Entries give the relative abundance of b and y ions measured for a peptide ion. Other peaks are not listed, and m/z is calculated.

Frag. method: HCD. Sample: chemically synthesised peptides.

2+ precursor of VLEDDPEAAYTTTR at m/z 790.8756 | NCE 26
1481.675=2 y13+
1368.591=31 y12+
1239.549=29 y11+
1124.522=18 y10+
1103.489=1 b10+
1009.495=100 y9+
940.426=5 b9+
912.442=10 y8+
869.389=4 b8+
798.352=3 b7+
783.400=16 y7+
741.341=9 y13++
712.362=21 y6+
684.799=7 y12++
669.309=1 b6+
641.325=19 y5+
572.256=26 b5+
562.765=3 y10++
505.251=17 y9++
478.262=16 y4+
457.229=8 b4+
377.214=7 y3+
342.202=10 b3+
276.167=3 y2+
213.160=41 b2+
175.119=1 y1+

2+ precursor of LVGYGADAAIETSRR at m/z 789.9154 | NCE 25
1404.712=7 b14+
1366.671=2 y13+
1146.586=4 y11+
1060.531=4 b11+
1018.528=3 y9+
931.488=2 b10+
903.501=41 y8+
832.464=3 y7+
818.404=3 b9+
733.373=6 y14++
683.839=30 y13++
676.330=33 b7+
655.328=7 y12++
648.342=4 y5+
573.797=6 y11++
561.303=2 b6+
519.300=19 y4+
509.767=5 y9++
452.254=100 y8++
433.245=3 b4+
418.252=1 y3+
270.181=6 b3+
213.160=9 b2+
175.119=20 y1+

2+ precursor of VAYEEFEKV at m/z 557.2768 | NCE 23
1014.478=40 y8+
996.467=6 b8+
943.441=100 y7+
868.372=10 b7+
780.377=24 y6+
739.330=4 b6+
651.335=17 y5+
592.261=3 b5+
522.292=5 y4+
507.743=3 y8++
498.737=3 b8++
472.224=33 y7++
463.219=7 b4+
375.224=4 y3+
334.176=7 b3+
246.181=10 y2+
171.113=48 b2+
118.086=4 y1+